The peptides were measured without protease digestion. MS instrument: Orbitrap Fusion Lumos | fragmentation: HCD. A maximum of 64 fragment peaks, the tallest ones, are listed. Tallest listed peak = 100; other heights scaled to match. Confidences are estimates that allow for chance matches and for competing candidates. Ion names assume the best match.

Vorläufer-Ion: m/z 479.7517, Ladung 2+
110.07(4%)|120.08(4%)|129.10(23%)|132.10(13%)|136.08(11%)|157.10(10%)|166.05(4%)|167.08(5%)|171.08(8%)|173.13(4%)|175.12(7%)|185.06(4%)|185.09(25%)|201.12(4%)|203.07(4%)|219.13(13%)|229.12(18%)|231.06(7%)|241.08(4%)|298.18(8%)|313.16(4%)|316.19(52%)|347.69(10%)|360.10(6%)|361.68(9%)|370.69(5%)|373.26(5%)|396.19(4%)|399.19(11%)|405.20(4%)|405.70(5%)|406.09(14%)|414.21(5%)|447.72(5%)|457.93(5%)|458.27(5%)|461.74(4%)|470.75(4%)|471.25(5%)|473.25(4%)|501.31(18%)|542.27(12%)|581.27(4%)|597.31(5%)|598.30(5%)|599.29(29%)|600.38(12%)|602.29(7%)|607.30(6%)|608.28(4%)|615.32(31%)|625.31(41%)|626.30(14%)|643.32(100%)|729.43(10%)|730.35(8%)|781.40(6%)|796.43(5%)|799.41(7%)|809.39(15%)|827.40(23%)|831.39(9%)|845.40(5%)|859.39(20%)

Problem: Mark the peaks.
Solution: 132.10 -> y(1); 219.13 -> y(2); 316.19 -> y(3); 414.21 -> b(3); 542.27 -> b(5); 643.32 -> b(6); 370.69 -> b(7)^2; 827.40 -> b(8); 201.12 -> y(2)-18; 298.18 -> y(3)-18; 625.31 -> b(6)-18; 313.16 -> b(6)-18^2; 361.68 -> b(7)-18^2; 809.39 -> b(8)-18; 405.20 -> b(8)-18^2; 615.32 -> a(6); 799.41 -> a(8); 470.75 -> precursor-18^2; 157.10 -> int(PS-28); 167.08 -> int(PS-18); 185.09 -> int(PS)

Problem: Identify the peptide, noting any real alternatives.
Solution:
* QREAGTPSL	almost certain

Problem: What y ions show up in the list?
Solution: y1, y2 and y3.

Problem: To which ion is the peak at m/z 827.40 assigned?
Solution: What appears at m/z 827.40 is b(8), namely the first 8 residues (QREAGTPS), charge 1+.

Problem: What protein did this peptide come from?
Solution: B-cell CLL/lymphoma 9-like protein (BCL9L, Q86UU0), residues 124 to 132.